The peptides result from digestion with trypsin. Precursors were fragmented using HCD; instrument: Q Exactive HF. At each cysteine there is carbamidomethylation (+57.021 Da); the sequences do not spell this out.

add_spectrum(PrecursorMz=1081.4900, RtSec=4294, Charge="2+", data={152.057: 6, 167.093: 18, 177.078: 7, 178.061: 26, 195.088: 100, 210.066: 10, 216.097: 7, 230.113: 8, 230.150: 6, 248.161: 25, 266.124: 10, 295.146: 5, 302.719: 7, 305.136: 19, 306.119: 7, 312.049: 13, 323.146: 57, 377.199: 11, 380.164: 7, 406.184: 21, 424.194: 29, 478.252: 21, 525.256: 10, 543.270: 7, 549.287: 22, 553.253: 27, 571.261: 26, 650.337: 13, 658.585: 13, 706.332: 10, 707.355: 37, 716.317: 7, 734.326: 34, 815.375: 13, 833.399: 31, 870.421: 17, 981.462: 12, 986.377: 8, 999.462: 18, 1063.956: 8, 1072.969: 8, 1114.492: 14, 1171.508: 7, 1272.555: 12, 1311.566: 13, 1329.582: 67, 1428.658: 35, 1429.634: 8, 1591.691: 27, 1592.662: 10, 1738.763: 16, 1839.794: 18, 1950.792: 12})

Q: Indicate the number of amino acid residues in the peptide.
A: 20 residues in total.

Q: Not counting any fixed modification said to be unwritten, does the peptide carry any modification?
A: Modifications to report: none.

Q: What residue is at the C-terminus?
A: K = lysine.

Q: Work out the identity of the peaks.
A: 248.161 is y2; 377.199 is y3; 478.252 is y4; 549.287 is y5; 650.337 is y6; 707.355 is y7; 870.421 is y8; 999.462 is y9; 1114.492 is y10; 1272.555 is y12; 1329.582 is y13; 1428.658 is y14; 1738.763 is y16; 195.088 is b2; 323.146 is b3; 424.194 is b4; 571.261 is b5; 734.326 is b6; 833.399 is b7; 230.150 is y2-H2O; 981.462 is y9-H2O; 1311.566 is y13-H2O; 177.078 is b2-H2O; 305.136 is b3-H2O; 306.119 is b3-NH3; 406.184 is b4-H2O; 553.253 is b5-H2O; 716.317 is b6-H2O; 815.375 is b7-H2O; 167.093 is a2; 543.270 is a5; 706.332 is a6; 1072.969 is p-NH3++; 216.097 is int. GGT; 230.113 is int. QT; 266.124 is int. HQ

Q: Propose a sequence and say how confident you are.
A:
1. GHQTFYVGGTDEYGTATETK [almost certain]

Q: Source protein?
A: Methionine--tRNA ligase, cytoplasmic (mars-1, Q20970, Caenorhabditis elegans), residues 73 to 92.

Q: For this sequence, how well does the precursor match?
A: Compared with the calculated m/z (1081.4873), the error amounts to +2.5 ppm.